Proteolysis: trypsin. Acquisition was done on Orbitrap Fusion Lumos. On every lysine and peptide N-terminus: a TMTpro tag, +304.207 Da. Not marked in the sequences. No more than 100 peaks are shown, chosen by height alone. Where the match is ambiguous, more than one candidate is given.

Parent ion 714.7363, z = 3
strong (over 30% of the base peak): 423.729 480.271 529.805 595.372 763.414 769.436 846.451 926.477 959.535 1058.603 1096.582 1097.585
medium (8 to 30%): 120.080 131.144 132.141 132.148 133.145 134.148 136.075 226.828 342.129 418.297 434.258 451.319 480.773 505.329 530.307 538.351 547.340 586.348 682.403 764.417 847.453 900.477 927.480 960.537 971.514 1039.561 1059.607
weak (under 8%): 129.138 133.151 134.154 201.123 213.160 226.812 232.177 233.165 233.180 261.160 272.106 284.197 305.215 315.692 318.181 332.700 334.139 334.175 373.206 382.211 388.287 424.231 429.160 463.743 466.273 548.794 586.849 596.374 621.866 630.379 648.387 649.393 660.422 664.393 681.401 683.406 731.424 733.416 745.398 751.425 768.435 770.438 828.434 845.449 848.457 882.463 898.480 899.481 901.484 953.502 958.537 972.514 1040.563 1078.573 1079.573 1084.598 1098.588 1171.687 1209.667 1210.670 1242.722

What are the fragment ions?
451.319 = y1+ +K, 538.351 = y2+ +S, 595.372 = y3+ +G, 682.403 = y4+ +S, 769.436 = y5+ +S, 900.477 = y6+ +M, 971.514 = y7+ +A, 1084.598 = y8+ +I, 418.297 = b1+ +I, 505.329 = b2+ +S, 731.424 = b4+ +PE, 846.451 = b5+ +D, 959.535 = b6+ +I, 1058.603 = b7+ +V, 1171.687 = b8+ +I, 1242.722 = b9+ +A, 664.393 = y4-H2O+, 332.700 = y4-H2O++, 751.425 = y5-H2O+, 882.463 = y6-H2O+, 953.502 = y7-H2O+, 828.434 = b5-H2O+, 213.160 = IV internal, 284.197 = VIA internal, 342.129 = PED internal, 429.160 = SPED internal, 305.215 = whole tag, 129.138 = reporter ion, 131.144 = reporter ion, 132.141 = reporter ion, 132.148 = reporter ion, 133.145 = reporter ion, 133.151 = reporter ion, 134.148 = reporter ion, 134.154 = reporter ion, 596.374 = y3+ M+1, 683.406 = y4+ M+1, 770.438 = y5+ M+1, 847.453 = b5+ M+1, 848.457 = b5+ M+2, 901.484 = y6+ M+1, 960.537 = b6+ M+1, 972.514 = y7+ M+1, 1059.607 = b7+ M+1

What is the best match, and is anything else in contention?
ISPEDIVIAMSSGSK
Reliability: near certain, 99%

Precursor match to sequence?
Against the calculated m/z of 714.7372, the error is -1.3 ppm.

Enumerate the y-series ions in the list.
y1, y2, y3, y4, y5, y6, y7 and y8.